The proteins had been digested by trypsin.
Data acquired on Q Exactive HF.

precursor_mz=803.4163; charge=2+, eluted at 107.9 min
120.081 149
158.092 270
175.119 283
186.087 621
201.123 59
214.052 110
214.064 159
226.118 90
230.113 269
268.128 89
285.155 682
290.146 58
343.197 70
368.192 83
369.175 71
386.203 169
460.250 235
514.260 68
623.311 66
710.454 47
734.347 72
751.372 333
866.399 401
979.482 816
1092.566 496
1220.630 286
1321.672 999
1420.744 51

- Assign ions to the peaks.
  y11 (1321.672), y8 (979.482), b3 (285.155), b2 (186.087), y9 (1092.566), y7 (866.399), y6 (751.372), y10 (1220.630), y1 (175.119), a2 (158.092), TQ internal (230.113), y4 (460.250), b4 (386.203), b3-17 (268.128), b4-18 (368.192), y6-17 (734.347), b4-17 (369.175), TQI internal (343.197), b5 (514.260), y5 (623.311), VT internal (201.123), y2 (290.146), y12 (1420.744)

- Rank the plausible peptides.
  #1 NAVTQIIDQYGIDR (99%)

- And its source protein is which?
  Hemicentin-1 (HMCN1, A0A2B4SKM3), residues 847 to 860.